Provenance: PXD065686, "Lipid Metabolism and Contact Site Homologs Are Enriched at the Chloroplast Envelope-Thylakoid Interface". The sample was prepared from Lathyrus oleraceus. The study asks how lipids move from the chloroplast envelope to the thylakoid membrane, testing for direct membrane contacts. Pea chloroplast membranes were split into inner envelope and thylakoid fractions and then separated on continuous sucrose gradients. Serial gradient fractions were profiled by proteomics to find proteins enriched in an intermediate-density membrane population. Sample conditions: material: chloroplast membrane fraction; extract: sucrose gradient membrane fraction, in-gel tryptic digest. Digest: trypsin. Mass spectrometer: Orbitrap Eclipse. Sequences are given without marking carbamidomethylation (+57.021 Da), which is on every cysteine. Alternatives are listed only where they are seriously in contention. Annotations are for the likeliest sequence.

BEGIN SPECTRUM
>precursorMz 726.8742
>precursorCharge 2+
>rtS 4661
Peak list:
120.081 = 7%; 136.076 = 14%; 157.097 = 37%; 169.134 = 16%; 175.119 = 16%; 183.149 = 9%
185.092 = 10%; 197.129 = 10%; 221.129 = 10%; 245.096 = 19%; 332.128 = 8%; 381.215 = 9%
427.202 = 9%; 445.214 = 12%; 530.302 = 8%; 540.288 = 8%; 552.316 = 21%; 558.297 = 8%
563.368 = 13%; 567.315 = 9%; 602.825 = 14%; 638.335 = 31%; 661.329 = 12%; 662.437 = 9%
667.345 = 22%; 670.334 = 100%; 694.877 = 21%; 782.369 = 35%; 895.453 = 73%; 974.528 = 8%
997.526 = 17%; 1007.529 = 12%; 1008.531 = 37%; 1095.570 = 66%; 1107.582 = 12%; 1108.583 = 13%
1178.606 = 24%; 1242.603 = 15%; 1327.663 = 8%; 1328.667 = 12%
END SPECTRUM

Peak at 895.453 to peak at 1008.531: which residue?
The separation is 113.078, consistent with leucine or isoleucine (L/I) at residue mass 113.084.

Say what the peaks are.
{"670.334": "y11++", "895.453": "y7", "1095.570": "y9", "1008.531": "y8", "782.369": "y6", "638.335": "y11-CH4SO++", "1178.606": "y10-CH4SO", "667.345": "y5", "694.877": "prec-CH4SO++", "552.316": "y4", "245.096": "internal PM(ox)", "175.119": "y1", "1242.603": "y10", "136.076": "Y immonium", "445.214": "b4", "661.329": "y11-H2O++", "183.149": "a2", "427.202": "b4-H2O", "558.297": "b5", "540.288": "b5-H2O", "332.128": "internal PM(ox)S", "530.302": "a5"}

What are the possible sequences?
LPM(ox)SIIDDYTIR [firm]
Apparently also in the isolation window: SPPVLQEVGYTDNDVFIKR, 3+, precursor 726.38. Ions: b2 185.092, b4 381.215, y4 563.368, y5 662.437, y9 1107.582, y11 1327.663